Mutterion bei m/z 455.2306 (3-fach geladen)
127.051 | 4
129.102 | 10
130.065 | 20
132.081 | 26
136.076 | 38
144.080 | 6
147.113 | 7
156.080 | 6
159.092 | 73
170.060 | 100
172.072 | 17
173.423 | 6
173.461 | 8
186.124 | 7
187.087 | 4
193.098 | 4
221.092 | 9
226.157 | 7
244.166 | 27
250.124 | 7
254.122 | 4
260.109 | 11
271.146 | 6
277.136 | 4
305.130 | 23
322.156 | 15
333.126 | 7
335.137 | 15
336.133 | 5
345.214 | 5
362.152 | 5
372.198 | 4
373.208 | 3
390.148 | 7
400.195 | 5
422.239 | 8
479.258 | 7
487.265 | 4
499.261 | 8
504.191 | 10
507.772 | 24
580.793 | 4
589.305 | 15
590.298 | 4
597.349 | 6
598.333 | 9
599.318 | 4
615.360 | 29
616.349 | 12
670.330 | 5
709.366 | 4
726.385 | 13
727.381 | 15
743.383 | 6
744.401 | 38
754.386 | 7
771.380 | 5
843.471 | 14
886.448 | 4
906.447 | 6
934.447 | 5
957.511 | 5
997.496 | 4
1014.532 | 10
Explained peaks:
ion	m/z
y1	147.113
y2	244.166
y3	345.214
y5	615.360
y6	744.401
y7	843.471
y7²⁺	422.239
y8	957.511
y8²⁺	479.258
y9	1014.532
y9²⁺	507.772
y10²⁺	589.305
y1-H2O	129.102
y2-H2O	226.157
y5-H2O	597.349
y5-NH3	598.333
y6-H2O	726.385
y6-NH3	727.381
y9-NH3²⁺	499.261
y10-NH3²⁺	580.793
b4-NH3	504.191
a2	322.156
internal GN	172.072
internal YG-CO	193.098
internal YG	221.092
internal YGN	335.137
internal NRT	372.198
internal ENR	400.195
imm. Y	136.076
imm. W	159.092
Assignment: WYGNVENRTPK
Probability correct: 0.99
Could also be: n/a
Mods: none | Theoretical neutral mass: 1362.6680 Da | Cleavages seen: 9 of 10 | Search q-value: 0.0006 | From protein: Major outer membrane protein (HMPREF0397_1003, D5RCR8) | Residues: 66-76 | Precursor neutral mass: 1362.670 Da | Order not shown by the fragments: N7-R8

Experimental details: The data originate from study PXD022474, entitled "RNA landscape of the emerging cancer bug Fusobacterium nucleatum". Sample: Fusobacterium nucleatum subsp. nucleatum ATCC 23726. Recorded for this sample: strain: ATCC 23726. Digested with trypsin. For these measurements the instrument was Orbitrap Fusion and fragmentation was done by HCD.